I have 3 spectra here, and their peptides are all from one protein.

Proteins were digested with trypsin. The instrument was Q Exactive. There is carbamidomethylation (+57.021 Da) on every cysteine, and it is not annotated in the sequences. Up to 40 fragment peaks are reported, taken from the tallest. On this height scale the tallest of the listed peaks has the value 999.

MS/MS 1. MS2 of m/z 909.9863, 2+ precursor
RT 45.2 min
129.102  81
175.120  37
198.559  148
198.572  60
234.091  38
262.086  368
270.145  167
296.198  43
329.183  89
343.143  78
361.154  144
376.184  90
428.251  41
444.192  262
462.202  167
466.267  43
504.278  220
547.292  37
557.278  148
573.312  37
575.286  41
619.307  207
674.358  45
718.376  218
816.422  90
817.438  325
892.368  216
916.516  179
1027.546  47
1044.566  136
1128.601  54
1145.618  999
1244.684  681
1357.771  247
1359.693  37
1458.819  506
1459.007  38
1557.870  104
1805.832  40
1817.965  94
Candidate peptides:
1) TCVTLVTQVVVDKNDK | confident, 99%
Annotation:
376.184,y3
504.278,y4
619.307,y5
718.376,y6
817.438,y7
916.516,y8
1044.566,y9
1145.618,y10
573.312,y10²⁺
1244.684,y11
1357.771,y12
1458.819,y13
262.086,b2
361.154,b3
462.202,b4
575.286,b5
674.358,b6
129.102,y1-H2O
1027.546,y9-NH3
1128.601,y10-NH3
343.143,b3-H2O
444.192,b4-H2O
557.278,b5-H2O
234.091,a2
547.292,a5
329.183,int. VTQ
428.251,int. VTQV

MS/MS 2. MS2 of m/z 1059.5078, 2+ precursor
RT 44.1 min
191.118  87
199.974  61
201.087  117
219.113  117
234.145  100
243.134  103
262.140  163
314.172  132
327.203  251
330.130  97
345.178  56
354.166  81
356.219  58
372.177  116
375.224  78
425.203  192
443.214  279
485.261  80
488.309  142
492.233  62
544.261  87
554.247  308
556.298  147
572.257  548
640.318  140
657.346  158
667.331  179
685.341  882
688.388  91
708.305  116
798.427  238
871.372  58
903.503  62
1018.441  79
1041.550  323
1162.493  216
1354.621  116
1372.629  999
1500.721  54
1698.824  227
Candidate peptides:
1) AFSNPTKPIGSFYSEEESK | confident, 99%
Annotation:
234.145,y2
492.233,y4
708.305,y6
871.372,y7
1018.441,y8
1162.493,y10
1372.629,y12
1500.721,y13
1698.824,y15
219.113,b2
345.178,y3-H2O
1354.621,y12-H2O
191.118,a2
327.203,int. PTK

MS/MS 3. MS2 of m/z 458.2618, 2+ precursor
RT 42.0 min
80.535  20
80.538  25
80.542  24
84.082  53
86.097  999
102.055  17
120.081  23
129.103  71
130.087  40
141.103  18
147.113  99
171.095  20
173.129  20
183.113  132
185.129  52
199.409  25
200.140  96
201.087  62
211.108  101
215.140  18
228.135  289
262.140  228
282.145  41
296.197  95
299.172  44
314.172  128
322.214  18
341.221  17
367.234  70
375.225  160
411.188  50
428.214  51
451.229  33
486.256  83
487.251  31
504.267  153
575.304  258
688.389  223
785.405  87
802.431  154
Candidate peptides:
1) LNLAEIDK | confident, 99%
Annotation:
147.113,y1
262.140,y2
375.225,y3
504.267,y4
575.304,y5
688.389,y6
802.431,y7
228.135,b2
341.221,b3
129.103,y1-H2O
130.087,y1-NH3
486.256,y4-H2O
785.405,y7-NH3
211.108,b2-NH3
200.140,a2
185.129,int. LA
201.087,int. AE
299.172,int. NLA
314.172,int. LAE
428.214,int. NLAE
84.082,imm. K-NH3
86.097,imm. L/I
102.055,imm. E

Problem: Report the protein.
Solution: Carbamate kinase (yqeA, A0A0B7GV03, Treponema phagedenis).

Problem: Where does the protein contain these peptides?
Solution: TCVTLVTQVVVDKNDK (105-120), AFSNPTKPIGSFYSEEESK (121-139), LNLAEIDK (251-258).

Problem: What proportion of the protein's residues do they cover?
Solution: The protein has 312 residues and they cover 43 of them (14%).